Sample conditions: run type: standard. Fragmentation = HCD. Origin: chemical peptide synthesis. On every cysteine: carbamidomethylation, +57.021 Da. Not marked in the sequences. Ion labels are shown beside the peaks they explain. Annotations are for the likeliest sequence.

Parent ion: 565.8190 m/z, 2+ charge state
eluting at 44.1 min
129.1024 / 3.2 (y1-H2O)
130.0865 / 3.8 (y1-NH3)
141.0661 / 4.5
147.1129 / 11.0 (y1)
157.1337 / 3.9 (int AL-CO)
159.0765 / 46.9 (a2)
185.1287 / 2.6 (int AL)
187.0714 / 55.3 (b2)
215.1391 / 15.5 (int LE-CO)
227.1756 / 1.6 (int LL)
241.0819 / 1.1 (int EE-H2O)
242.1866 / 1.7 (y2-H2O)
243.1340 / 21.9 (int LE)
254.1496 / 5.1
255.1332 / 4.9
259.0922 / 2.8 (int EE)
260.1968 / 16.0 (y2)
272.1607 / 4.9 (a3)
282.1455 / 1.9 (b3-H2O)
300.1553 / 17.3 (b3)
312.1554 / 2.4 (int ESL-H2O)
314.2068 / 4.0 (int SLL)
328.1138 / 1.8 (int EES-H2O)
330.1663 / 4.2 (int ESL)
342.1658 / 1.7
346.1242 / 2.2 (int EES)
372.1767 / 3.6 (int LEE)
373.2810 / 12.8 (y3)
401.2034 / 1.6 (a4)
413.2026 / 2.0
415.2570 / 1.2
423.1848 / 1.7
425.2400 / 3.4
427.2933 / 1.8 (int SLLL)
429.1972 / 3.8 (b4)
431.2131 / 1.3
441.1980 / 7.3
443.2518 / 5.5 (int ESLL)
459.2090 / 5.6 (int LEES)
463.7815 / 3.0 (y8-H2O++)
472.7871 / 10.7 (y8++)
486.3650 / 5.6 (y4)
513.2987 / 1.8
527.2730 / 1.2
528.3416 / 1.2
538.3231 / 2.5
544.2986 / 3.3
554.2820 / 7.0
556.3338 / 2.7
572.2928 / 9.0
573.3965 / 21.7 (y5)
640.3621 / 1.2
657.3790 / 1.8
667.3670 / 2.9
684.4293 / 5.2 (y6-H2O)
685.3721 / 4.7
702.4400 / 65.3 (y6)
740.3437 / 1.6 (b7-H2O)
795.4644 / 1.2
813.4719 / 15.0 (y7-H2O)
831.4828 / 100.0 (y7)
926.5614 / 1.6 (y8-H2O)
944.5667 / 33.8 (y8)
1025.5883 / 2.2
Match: DALEESLLLK (99%)
Mods: none
Formula: C50H87N11O18
Precursor error: +0.3 ppm
Intensity explained: 87%
Backbone bonds with an ion: 8 of 9
Measured neutral mass: 1129.623 Da